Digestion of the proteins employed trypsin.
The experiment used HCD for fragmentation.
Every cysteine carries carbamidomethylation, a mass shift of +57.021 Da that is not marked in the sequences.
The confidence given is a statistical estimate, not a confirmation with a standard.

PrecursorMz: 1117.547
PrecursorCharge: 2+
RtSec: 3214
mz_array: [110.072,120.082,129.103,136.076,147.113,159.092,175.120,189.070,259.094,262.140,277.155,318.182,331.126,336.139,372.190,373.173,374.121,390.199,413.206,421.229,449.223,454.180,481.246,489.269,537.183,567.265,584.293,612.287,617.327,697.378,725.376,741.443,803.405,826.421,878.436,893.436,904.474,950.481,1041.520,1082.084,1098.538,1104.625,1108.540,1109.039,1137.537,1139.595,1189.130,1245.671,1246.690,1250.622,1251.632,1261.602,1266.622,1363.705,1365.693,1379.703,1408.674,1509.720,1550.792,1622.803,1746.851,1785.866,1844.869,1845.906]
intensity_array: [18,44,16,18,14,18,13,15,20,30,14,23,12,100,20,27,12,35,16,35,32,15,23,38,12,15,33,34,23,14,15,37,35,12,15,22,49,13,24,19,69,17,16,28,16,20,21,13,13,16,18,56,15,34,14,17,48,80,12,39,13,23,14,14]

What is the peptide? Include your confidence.
MGFLYLTFYGHTWQVQDK [secure, 99%]

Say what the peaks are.
immonium H	110.072
immonium F	120.082
y1-H2O	129.103
immonium Y	136.076
y1	147.113
immonium W	159.092
b2	189.070
y2	262.140
int(LY)	277.155
int(GFL)	318.182
b3	336.139
y3-H2O	372.190
y3-NH3	373.173
y3	390.199
a4	421.229
b4	449.223
int(GFLY)	481.246
y4	489.269
a5	584.293
b5	612.287
y5	617.327
a6	697.378
b6	725.376
y6	803.405
b7	826.421
y14++	893.436
y8	1041.520
y9	1098.538
parent-H2O++	1108.540
parent-NH3++	1109.039
y10	1261.602
y11	1408.674
y12	1509.720
y13	1622.803
y14	1785.866

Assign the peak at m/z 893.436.
That's y14++ at m/z 893.436, in other words the last 14 residues (YLTFYGHTWQVQDK), charge 2+.

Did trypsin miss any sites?
It has none.